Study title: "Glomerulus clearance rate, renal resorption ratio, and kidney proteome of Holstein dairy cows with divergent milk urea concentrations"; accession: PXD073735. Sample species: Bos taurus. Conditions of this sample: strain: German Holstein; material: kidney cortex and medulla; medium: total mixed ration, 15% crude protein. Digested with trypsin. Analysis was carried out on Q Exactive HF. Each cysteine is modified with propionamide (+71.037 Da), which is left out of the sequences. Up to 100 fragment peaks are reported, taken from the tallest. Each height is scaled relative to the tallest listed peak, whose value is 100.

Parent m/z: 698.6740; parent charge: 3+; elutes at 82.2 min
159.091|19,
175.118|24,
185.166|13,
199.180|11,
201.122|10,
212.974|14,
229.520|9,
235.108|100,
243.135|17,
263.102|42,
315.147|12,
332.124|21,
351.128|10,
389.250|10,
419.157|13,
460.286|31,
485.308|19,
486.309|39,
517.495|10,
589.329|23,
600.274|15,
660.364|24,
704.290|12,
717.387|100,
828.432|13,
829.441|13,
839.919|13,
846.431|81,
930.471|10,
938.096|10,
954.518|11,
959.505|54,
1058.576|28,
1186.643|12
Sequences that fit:
1. DFSSPSTWQVLEGAEATLR | almost certain
PTMs: none | Formula: C92H140N24O32 | Calculated mass: 2093.0065 Da | Explained intensity: 76% | Backbone bonds with an ion: 11 of 18 | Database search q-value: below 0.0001 | Source protein: Haloacid dehalogenase-like hydrolase domain-containing protein 3 (HDHD3, Q5E9D6) | Position in protein: 104-122 | Species: Bos taurus | Observed mass: 2093.000 Da | Order not fixed by the main ion series: D1-F2, S3-W8, T17-L18
Peak labels:
175.118	y1
389.250	y3
460.286	y4
589.329	y5
660.364	y6
717.387	y7
846.431	y8
959.505	y9
1058.576	y10
1186.643	y11
263.102	b2
332.124	b3-H2O
419.157	b4-H2O
704.290	b7-H2O
235.108	a2
243.135	internal-LE
315.147	internal-WQ
600.274	internal-PSTWQ
159.091	imm. W